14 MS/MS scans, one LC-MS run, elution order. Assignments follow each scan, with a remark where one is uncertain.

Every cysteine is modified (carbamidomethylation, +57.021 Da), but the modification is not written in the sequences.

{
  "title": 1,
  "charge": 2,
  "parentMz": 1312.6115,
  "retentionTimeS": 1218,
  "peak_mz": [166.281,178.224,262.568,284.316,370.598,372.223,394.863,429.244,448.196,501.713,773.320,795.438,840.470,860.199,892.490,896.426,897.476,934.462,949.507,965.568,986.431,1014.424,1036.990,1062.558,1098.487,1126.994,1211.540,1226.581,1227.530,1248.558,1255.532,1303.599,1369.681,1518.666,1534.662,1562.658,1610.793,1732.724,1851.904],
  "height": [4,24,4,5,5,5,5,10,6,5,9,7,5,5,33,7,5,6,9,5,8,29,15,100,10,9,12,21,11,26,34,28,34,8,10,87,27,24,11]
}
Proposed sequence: GDRGENGSP[Oxidation]GAP[Oxidation]GAP[Oxidation]GHP[Oxidation]GPP[Oxidation]GPVGPAGK (prob. 35%) or none of these (prob. 65%)
Annotation: 372.22 y4, 429.24 y5, 773.32 b8, 795.44 y9, 892.49 y10, 949.51 y11, 986.43 a11, 1014.42 b11, 1062.56 y12, 1098.49 b24++, 1126.99 b25++, 1226.58 y27++, 1227.53 a14, 1255.53 b14, 1303.60 precursor-H2O++, 1369.68 y15, 1534.66 a17, 1562.66 b17, 1610.79 y18, 1732.72 b19, 1851.90 y21

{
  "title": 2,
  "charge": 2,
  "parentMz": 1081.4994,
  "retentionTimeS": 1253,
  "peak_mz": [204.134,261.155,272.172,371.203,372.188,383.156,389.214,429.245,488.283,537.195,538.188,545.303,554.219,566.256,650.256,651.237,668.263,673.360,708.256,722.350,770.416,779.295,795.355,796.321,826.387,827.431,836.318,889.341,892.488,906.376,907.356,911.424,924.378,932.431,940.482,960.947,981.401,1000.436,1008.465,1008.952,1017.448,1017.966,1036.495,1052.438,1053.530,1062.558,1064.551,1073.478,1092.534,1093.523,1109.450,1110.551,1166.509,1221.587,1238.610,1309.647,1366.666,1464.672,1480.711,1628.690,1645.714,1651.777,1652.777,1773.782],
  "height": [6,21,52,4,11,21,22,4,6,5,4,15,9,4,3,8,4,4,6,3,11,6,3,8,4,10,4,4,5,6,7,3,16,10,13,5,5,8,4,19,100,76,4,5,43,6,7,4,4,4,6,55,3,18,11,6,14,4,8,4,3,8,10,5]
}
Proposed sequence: GAP[Oxidation]GPDGNNGAQGP[Oxidation]P[Oxidation]GPQGVQGGK (prob. 75%) or none of these (prob. 25%)
Annotation: 204.13 y2, 261.16 y3, 371.20 y4-H2O, 372.19 y4-NH3, 383.16 int(P[Oxidation]GPD), 389.21 y4, 488.28 y5, 545.30 y6, 554.22 int(P[Oxidation]GPDGN), 566.26 int(P[Oxidation]P[Oxidation]GPQG), 673.36 y7, 770.42 y8, 779.30 b9-NH3, 796.32 b9, 826.39 y18++, 827.43 y9, 836.32 b10-NH3, 906.38 b11-H2O, 907.36 b11-NH3, 924.38 b11, 932.43 y20++, 940.48 y10, 960.95 y21++, 1008.47 y22-H2O++, 1008.95 y22-NH3++, 1036.50 y11-NH3, 1052.44 b12, 1053.53 y11, 1093.52 y12-NH3, 1109.45 b13, 1110.55 y12, 1221.59 y13-NH3, 1238.61 y13, 1309.65 y14, 1366.67 y15, 1480.71 y16, 1651.78 y18, 1652.78 y18 isotope, 1773.78 b20

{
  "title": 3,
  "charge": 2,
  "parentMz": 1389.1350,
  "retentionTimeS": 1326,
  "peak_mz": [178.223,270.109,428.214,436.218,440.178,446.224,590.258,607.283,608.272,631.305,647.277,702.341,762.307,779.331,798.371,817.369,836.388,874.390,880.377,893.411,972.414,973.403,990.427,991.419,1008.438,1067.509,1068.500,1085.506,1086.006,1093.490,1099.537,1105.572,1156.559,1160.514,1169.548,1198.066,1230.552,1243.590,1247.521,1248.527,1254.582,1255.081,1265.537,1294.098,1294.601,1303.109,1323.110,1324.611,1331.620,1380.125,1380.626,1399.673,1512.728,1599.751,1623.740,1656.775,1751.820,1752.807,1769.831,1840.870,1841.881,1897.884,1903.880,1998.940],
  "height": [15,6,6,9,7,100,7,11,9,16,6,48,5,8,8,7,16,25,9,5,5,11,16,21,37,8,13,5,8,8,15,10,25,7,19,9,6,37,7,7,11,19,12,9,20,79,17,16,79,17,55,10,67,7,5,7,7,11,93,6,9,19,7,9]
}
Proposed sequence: DGPP[Oxidation]GPAGNTGAP[Oxidation]GSP[Oxidation]GVSGPKGDAGQP[Oxidation]GEK (prob. 75%) or none of these (prob. 25%)
Annotation: 270.11 b3, 428.21 y4-H2O, 436.22 int(PP[Oxidation]GPA), 440.18 b5, 446.22 y4, 590.26 b7-H2O, 608.27 b7, 631.31 y6, 647.28 b8-H2O, 702.34 y7, 762.31 b9-NH3, 779.33 b9, 817.37 y8, 874.39 y9, 880.38 b10, 990.43 b12-H2O, 991.42 b12-NH3, 1008.44 b12, 1085.51 y24++, 1086.01 y24++ isotope, 1093.49 b26-H2O++, 1099.54 y11, 1156.56 y12, 1169.55 y26++, 1198.07 y27++, 1243.59 y13, 1247.52 b15-H2O, 1248.53 b15-H2O isotope, 1254.58 y28++, 1255.08 y28++ isotope, 1265.54 b15, 1294.10 y29-H2O++, 1294.60 y29-NH3++, 1303.11 y29++, 1323.11 y30-NH3++, 1331.62 y30++, 1380.13 precursor-H2O++, 1380.63 precursor-NH3++, 1399.67 y15, 1512.73 y16, 1599.75 y17, 1656.78 y18, 1751.82 y19-H2O, 1752.81 y19-NH3, 1769.83 y19, 1840.87 y20, 1841.88 y20 isotope, 1897.88 y21, 1903.88 b22, 1998.94 y22

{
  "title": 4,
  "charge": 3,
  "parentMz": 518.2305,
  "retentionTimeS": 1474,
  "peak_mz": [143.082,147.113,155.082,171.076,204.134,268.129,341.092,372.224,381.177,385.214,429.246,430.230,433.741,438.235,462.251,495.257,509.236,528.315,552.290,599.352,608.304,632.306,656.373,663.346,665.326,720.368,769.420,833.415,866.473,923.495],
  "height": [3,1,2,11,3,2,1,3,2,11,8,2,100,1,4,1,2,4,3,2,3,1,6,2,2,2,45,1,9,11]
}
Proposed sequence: ECCPGYEKVPGEK (prob. 75%) or none of these (prob. 25%)
Annotation: 147.11 y1, 385.21 y7-NH3++, 430.23 y4, 495.26 y9-NH3++, 552.29 y10++, 632.31 y11++, 769.42 y7-NH3

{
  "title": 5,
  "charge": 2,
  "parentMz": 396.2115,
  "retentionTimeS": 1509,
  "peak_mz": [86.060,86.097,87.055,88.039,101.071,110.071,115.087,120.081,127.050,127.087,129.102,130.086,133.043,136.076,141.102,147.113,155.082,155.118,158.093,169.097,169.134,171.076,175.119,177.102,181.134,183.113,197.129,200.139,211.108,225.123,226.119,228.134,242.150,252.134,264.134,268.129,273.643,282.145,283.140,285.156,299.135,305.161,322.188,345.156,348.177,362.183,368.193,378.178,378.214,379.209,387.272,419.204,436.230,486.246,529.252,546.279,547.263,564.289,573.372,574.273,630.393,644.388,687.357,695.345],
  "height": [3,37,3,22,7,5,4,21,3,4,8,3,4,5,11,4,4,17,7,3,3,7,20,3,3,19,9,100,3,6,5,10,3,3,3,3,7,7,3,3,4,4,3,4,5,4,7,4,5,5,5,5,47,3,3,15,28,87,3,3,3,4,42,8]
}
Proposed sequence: NIQGGFR (prob. 99%)
Backbone bonds with an ion: 5 of 6
Annotation: 86.10 immonium L/I, 87.06 a1, 101.07 immonium Q, 120.08 immonium F, 158.09 y1-NH3, 175.12 y1, 200.14 a2, 211.11 b2-NH3, 228.13 b2, 242.15 int(IQ), 305.16 y2-NH3, 322.19 y2, 362.18 y3-NH3, 379.21 y3, 419.20 y4-NH3, 436.23 y4, 547.26 y5-NH3, 564.29 y5

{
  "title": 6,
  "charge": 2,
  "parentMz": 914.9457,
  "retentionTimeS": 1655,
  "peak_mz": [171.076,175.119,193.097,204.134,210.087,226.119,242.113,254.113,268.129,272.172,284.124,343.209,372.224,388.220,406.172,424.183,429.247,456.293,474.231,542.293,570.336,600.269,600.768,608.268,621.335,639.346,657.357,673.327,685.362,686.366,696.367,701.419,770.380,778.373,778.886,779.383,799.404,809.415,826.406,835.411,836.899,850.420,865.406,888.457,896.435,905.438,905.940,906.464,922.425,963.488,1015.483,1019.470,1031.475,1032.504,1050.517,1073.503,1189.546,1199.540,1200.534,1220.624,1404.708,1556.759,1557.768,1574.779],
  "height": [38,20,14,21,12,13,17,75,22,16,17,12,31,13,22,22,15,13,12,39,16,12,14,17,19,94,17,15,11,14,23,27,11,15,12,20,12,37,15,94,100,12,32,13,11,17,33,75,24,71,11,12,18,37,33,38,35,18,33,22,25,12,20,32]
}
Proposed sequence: VGP[Oxidation]P[Oxidation]GPSGNAGPP[Oxidation]GPP[Oxidation]GPAGK (prob. 35%) or VGPP[Oxidation]GP[Oxidation]SGNAGPP[Oxidation]GPP[Oxidation]GPAGK (prob. 35%) or none of these (prob. 30%)
Positional isomers that this scan does not fully resolve.
Annotation (first sequence): 204.13 y2, 226.12 int(AGP), 242.11 int(GPS), 268.13 int(P[Oxidation]GP), 284.12 int(GP[Oxidation]P[Oxidation]), 372.22 y4, 429.25 y5, 542.29 y6, 639.35 y7, 696.37 y8, 809.42 y9, 836.90 y19++, 865.41 y20++, 905.94 precursor-H2O++, 906.46 y10, 963.49 y11

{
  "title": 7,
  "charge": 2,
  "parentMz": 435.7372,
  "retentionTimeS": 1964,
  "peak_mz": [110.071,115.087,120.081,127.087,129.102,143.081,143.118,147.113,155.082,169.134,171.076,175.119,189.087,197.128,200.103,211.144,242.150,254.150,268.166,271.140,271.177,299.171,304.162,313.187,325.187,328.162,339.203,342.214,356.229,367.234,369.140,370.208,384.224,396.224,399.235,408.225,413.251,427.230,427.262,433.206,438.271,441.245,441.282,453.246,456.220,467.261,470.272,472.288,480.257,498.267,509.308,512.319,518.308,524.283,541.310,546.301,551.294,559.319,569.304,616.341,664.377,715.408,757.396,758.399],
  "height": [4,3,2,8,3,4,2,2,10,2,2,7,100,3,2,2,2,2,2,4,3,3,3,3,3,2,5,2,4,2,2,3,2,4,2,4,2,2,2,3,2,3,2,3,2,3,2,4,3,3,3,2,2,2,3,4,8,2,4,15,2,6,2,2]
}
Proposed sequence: LPNIEER (prob. 75%) or none of these (prob. 25%)
Annotation: 175.12 y1, 211.14 b2, 304.16 y2, 325.19 b3, 433.21 y3, 438.27 b4

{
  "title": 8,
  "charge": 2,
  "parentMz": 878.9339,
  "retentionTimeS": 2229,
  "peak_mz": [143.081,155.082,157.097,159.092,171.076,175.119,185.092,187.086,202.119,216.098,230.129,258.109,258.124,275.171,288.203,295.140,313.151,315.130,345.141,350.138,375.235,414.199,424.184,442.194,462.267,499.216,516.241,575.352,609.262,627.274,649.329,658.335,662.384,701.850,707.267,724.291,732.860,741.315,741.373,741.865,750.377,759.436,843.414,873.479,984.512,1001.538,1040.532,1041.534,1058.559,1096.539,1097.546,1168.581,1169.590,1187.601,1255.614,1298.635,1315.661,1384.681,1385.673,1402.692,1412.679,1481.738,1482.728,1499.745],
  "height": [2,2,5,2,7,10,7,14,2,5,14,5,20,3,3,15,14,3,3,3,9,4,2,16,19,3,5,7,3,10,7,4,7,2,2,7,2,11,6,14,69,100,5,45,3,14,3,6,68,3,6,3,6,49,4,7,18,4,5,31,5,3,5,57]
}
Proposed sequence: AWPSQEGQNPSLSSIR (prob. 99%)
Backbone bonds with an ion: 15 of 15
Annotation: 157.10 int(PS-CO), 159.09 immonium W, 175.12 y1, 185.09 int(PS), 216.10 int(SQ), 230.13 a2, 258.11 int(QE), 258.12 b2, 288.20 y2, 295.14 int(PSQ-H2O), 313.15 int(PSQ), 315.13 int(QEG), 345.14 int(SQE), 375.24 y3, 442.19 int(PSQE), 462.27 y4, 499.22 int(PSQEG), 575.35 y5, 627.27 int(PSQEGQ), 649.33 y12-H2O++, 658.34 y12++, 662.38 y6, 701.85 y13++, 741.37 y14-H2O++, 741.87 y14-NH3++, 750.38 y14++, 759.44 y7, 843.41 y15++, 873.48 y8, 984.51 y9-NH3, 1001.54 y9, 1041.53 y10-NH3, 1058.56 y10, 1169.59 y11-H2O, 1187.60 y11, 1298.64 y12-NH3, 1315.66 y12, 1384.68 y13-H2O, 1385.67 y13-NH3, 1402.69 y13, 1481.74 y14-H2O, 1482.73 y14-NH3, 1499.75 y14

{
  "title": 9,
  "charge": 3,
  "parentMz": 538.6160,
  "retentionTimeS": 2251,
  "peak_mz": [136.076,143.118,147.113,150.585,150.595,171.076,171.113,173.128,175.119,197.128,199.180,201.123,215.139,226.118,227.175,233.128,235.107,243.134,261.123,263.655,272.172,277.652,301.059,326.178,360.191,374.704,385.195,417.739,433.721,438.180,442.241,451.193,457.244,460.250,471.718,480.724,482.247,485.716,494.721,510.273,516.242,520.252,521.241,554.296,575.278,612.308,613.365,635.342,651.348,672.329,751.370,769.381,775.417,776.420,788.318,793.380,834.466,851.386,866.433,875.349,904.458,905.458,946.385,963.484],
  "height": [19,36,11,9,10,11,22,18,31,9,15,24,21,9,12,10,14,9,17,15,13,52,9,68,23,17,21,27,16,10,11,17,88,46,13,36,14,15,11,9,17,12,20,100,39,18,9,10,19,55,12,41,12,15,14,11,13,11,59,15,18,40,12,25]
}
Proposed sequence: PYVPPPPPPPDGLDR (prob. 99%)
Backbone bonds with an ion: 11 of 14
Annotation: 136.08 immonium Y, 143.12 int(GL-CO), 171.11 int(GL), 175.12 y1, 197.13 int(VP), 233.13 a2, 261.12 b2, 360.19 b3, 385.20 y7++, 433.72 y8++, 442.24 y4-H2O, 457.24 b4, 460.25 y4, 482.25 y9++, 554.30 b5, 575.28 y5, 651.35 b6, 672.33 y6, 751.37 y7-H2O, 769.38 y7, 866.43 y8, 963.48 y9

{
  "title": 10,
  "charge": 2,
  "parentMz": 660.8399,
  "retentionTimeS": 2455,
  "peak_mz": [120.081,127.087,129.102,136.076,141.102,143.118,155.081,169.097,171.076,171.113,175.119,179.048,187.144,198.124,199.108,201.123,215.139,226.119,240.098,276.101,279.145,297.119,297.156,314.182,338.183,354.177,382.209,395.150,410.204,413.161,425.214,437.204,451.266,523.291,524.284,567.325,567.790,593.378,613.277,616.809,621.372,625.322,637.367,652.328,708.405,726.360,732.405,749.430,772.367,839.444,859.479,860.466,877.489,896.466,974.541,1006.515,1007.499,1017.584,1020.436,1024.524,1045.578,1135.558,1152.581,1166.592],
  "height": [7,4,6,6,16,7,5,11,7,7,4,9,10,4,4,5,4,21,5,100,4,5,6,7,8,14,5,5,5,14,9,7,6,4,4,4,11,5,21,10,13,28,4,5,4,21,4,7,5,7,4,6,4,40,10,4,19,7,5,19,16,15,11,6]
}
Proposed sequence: APQQGLLSLHPC (prob. 99%)
Backbone bonds with an ion: 10 of 11
Annotation: 141.10 a2, 143.12 int(GL-CO), 169.10 b2, 171.11 int(GL), 179.05 y1, 198.12 int(PQ-CO), 201.12 int(LS), 226.12 int(PQ), 276.10 y2, 279.15 b3-H2O, 297.16 b3, 338.18 int(SLH), 354.18 int(PQQ), 395.15 y3-H2O, 413.16 y3, 425.21 b4, 451.27 int(LSLH), 523.29 b10++, 524.28 int(PQQGL), 567.79 y10-H2O++, 613.28 y5, 616.81 y11-NH3++, 625.32 y11++, 637.37 int(PQQGLL), 652.33 precursor-NH3++, 708.41 b7, 726.36 y6, 839.44 y7, 896.47 y8, 1006.52 y9-H2O, 1007.50 y9-NH3, 1017.58 a10, 1024.52 y9, 1045.58 b10, 1135.56 y10-NH3, 1152.58 y10

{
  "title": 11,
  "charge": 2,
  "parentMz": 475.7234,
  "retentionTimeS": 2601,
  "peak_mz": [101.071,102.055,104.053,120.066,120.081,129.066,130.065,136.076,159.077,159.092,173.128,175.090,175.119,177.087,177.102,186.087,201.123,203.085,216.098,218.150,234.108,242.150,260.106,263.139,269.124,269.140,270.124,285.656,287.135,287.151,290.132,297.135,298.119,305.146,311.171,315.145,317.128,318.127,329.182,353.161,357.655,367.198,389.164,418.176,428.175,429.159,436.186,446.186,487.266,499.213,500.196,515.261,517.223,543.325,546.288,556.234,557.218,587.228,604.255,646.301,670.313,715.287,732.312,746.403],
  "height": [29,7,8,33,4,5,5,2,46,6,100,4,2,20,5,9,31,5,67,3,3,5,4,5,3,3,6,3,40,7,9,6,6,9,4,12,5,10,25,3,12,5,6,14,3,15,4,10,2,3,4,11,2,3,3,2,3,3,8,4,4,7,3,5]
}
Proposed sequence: SLQWMAGGT (prob. 99%)
Backbone bonds with an ion: 7 of 8
Annotation: 101.07 immonium Q, 102.06 y1-H2O, 104.05 immonium M, 120.07 y1, 129.07 int(AG), 159.08 y2-H2O, 159.09 immonium W, 173.13 a2, 175.09 int(MA-CO), 177.09 y2, 186.09 int(AGG), 201.12 b2, 203.09 int(MA), 216.10 y3-H2O, 234.11 y3, 242.15 int(LQ), 260.11 int(MAG), 287.14 y4-H2O, 287.15 int(QW-CO), 290.13 int(WM-CO), 305.15 y4, 311.17 b3-H2O, 315.15 int(QW), 317.13 int(MAGG), 318.13 int(WM), 329.18 b3, 389.16 int(WMA), 418.18 y5-H2O, 436.19 y5, 446.19 int(QWM), 487.27 a4, 515.26 b4, 517.22 int(QWMA), 604.26 y6-H2O, 646.30 b5, 732.31 y7-H2O

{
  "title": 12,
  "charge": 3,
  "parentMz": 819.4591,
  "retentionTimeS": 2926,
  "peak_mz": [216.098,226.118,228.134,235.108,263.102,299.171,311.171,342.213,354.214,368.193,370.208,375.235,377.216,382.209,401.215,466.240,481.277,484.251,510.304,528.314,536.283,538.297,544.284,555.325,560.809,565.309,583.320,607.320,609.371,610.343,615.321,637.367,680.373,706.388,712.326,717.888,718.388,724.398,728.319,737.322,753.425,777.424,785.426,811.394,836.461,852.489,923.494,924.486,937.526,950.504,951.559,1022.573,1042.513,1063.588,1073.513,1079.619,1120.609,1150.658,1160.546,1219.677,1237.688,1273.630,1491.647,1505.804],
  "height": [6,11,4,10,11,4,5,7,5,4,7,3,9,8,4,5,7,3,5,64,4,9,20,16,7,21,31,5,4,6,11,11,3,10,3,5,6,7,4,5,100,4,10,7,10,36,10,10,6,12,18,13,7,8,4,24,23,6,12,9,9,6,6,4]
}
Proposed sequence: AGAGLGGVPGVGGLGVSAGAVVPQPGAGVK (prob. 99%)
Backbone bonds with an ion: 15 of 29
Annotation: 216.10 int(SAG), 226.12 int(PQ), 228.13 int(GLG), 299.17 int(GAGL), 311.17 int(GGVP), 342.21 a5, 368.19 int(PGVGG), 370.21 b5, 377.22 y8++, 382.21 int(PGAGV), 466.24 b7-H2O, 481.28 int(PGVGGL), 484.25 b7, 528.31 y6, 555.33 a8, 565.31 b8-H2O, 583.32 b8, 610.34 y14-H2O++, 680.37 b9, 753.43 y8, 836.46 b11, 852.49 y9, 937.53 y22++, 950.50 b13, 951.56 y10, 1063.59 b14, 1079.62 y12, 1120.61 b15, 1150.66 y13, 1219.68 b16, 1237.69 y14, 1505.80 b20

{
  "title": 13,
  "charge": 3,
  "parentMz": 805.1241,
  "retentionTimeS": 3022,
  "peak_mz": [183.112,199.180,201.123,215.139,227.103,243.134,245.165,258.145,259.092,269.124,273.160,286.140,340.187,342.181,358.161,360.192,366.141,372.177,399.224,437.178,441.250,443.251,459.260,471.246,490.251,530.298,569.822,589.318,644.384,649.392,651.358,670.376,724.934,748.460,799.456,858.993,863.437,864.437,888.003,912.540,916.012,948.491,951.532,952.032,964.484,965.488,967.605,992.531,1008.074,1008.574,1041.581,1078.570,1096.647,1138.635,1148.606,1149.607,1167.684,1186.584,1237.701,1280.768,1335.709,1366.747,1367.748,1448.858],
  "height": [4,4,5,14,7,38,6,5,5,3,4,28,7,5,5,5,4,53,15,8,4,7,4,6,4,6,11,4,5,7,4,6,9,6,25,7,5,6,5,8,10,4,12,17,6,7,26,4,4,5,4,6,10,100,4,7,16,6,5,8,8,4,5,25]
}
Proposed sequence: DGILIAGGPGNPALAEPLIQNVRK (prob. 90%)
Backbone bonds with an ion: 11 of 23
Annotation: 258.15 a3, 269.12 int(PGN), 286.14 b3, 340.19 int(EPL), 399.22 b4, 644.38 y5, 724.93 y13++, 858.99 y16++, 916.01 y18++, 951.53 y19++, 952.03 y19++ isotope, 967.61 y8, 1008.07 y20++, 1008.57 y20++ isotope, 1096.65 y9, 1167.68 y10, 1280.77 y11, 1448.86 y13

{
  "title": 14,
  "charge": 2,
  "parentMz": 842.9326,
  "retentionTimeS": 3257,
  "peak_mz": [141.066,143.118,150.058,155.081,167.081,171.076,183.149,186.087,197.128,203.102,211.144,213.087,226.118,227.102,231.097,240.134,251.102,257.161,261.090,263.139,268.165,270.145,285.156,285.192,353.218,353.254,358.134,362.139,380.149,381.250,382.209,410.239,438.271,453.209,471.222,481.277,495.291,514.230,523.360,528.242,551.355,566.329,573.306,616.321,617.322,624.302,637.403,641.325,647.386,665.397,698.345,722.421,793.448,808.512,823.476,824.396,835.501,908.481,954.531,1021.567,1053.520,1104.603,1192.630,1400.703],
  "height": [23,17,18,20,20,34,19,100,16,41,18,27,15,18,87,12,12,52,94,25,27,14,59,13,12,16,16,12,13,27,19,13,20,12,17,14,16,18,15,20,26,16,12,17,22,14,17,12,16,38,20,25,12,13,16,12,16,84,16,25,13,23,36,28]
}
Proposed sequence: GGAVPIGIGIGNADITEM (prob. 99%)
Backbone bonds with an ion: 10 of 17
Annotation: 150.06 y1, 186.09 b3, 257.16 a4, 261.09 y2-H2O, 268.17 int(AVP), 285.16 b4, 358.13 int(GNAD), 362.14 y3-H2O, 380.15 y3, 381.25 int(AVPI), 382.21 b5, 438.27 int(PIGIG), 495.29 b6, 551.36 int(PIGIGI), 637.40 a8, 647.39 b8-H2O, 665.40 b8, 722.42 b9, 835.50 b10, 1192.63 b14, 1400.70 y14

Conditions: The sample under study is from Homo sapiens. Enzymatic digestion was performed using trypsin. Data were collected with HCD fragmentation on Orbitrap Fusion Lumos.